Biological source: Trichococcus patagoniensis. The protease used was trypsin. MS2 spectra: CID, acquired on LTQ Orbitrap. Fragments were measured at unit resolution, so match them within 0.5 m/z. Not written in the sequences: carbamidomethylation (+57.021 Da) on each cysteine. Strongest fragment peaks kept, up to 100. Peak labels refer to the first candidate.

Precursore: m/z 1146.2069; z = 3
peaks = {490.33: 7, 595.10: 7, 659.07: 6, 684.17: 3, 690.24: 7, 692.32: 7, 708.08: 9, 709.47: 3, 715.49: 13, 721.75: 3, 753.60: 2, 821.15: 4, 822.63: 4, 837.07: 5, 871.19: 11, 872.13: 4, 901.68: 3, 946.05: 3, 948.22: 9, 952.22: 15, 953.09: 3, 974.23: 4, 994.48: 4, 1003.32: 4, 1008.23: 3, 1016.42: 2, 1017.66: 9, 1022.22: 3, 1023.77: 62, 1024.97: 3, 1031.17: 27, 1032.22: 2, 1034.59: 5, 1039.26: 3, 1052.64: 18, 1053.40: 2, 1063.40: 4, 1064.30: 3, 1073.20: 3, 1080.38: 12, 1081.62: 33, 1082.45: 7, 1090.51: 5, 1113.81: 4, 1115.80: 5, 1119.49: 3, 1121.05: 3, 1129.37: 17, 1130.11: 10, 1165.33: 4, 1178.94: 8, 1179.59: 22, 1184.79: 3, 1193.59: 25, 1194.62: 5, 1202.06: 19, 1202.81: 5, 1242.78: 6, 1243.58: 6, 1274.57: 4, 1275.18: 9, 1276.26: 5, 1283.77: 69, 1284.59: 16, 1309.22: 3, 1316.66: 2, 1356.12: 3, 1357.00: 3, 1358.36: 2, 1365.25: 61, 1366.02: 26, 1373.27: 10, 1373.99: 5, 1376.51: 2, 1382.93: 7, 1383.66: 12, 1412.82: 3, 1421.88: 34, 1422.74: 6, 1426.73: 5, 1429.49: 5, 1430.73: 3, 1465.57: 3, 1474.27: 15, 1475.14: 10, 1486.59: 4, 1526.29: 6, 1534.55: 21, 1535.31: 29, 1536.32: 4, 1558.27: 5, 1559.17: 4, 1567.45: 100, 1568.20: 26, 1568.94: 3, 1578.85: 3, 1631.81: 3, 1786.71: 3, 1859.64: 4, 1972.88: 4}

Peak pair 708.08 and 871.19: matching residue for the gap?
The gap comes to 163.11. The residue that fits is tyrosine (Y), residue mass 163.06.

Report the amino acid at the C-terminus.
R (arginine).

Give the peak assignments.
{"y6": 692.32, "y7": 821.15, "y8": 952.22, "y9": 1080.38, "y12": 1429.49, "y18^2": 1031.17, "y19^2": 1081.62, "y21^2": 1202.06, "y22^2": 1283.77, "y23^2": 1365.25, "y24^2": 1421.88, "y24^3": 948.22, "y26^3": 1023.77, "b6": 595.10, "b7": 708.08, "b8": 871.19, "b12": 1376.51, "b21^2": 1178.94, "b24^2": 1373.27, "b26^2": 1474.27, "b28^2": 1567.45, "b29^2": 1631.81, "b7-H2O": 690.24, "b9-H2O": 1016.42, "y12^2 or y19-H2O^3": 715.49, "y27^3 or b19-NH3^2": 1052.64, "b14 or y26^2": 1534.55, "b8 M+1": 872.13, "y8 M+1": 953.09}

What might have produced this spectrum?
  (-17.03)-QGISPELYYQITGTTEKDLHVQMESDADER	99%

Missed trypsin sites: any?
1 skipped, after K17.

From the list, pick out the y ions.
y6, y7, y8, y9, y12, y18, y19, y21, y22, y23, y24 and y26.